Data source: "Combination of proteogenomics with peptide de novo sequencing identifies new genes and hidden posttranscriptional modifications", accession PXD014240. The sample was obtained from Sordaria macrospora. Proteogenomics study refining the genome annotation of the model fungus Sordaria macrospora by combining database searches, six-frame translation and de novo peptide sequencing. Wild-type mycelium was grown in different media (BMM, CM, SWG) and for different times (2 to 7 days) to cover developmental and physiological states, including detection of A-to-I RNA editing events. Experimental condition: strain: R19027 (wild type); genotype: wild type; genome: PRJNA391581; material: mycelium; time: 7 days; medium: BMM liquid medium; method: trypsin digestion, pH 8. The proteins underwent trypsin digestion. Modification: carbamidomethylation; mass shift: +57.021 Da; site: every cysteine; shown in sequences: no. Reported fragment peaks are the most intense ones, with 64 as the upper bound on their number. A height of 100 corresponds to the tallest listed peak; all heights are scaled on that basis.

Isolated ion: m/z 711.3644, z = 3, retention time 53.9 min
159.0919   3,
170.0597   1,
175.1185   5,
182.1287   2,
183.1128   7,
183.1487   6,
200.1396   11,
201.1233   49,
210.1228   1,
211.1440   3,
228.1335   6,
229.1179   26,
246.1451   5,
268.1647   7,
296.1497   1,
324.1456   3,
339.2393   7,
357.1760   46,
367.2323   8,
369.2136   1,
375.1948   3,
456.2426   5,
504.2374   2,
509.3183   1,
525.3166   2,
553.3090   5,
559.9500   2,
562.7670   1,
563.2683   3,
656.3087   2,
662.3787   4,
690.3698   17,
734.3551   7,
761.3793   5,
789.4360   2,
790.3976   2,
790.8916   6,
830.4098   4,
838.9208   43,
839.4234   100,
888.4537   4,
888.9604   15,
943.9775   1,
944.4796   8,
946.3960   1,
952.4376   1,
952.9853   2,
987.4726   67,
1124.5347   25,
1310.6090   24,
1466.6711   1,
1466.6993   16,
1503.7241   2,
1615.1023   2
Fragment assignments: [(987.4726, "y8"), (201.1233, "a2"), (357.1760, "b3"), (838.9208, "y14^2"), (229.1179, "b2"), (1124.5347, "y9"), (1310.6090, "y10"), (690.3698, "int(PIGVWH)"), (1466.6993, "y12"), (200.1396, "int(QV-CO)"), (367.2323, "int(VPIG)"), (268.1647, "int(PIG)"), (228.1335, "int(QV)"), (183.1487, "int(PI-CO)"), (456.2426, "b4"), (175.1185, "y1"), (553.3090, "int(PIGVW)"), (761.3793, "y6"), (830.4098, "y14-NH3^2"), (888.4537, "y15^2"), (375.1948, "y3"), (159.0919, "imm(W)"), (324.1456, "int(WH)"), (211.1440, "int(PI)"), (790.3976, "y13^2"), (504.2374, "y4"), (562.7670, "y9^2"), (943.9775, "y16-NH3^2"), (296.1497, "int(WH-CO)")]
ID: DIQVPIGVWHPEKEEAER, 99%
Mods: none
Elemental formula: C95H146N26O30
Calculated mass: 2131.0698 Da
Error: +0.7 ppm
Intensity explained: 68%
Bonds covered: 12 of 17
Taxon: Sordaria macrospora
Precursor neutral mass: 2131.071 Da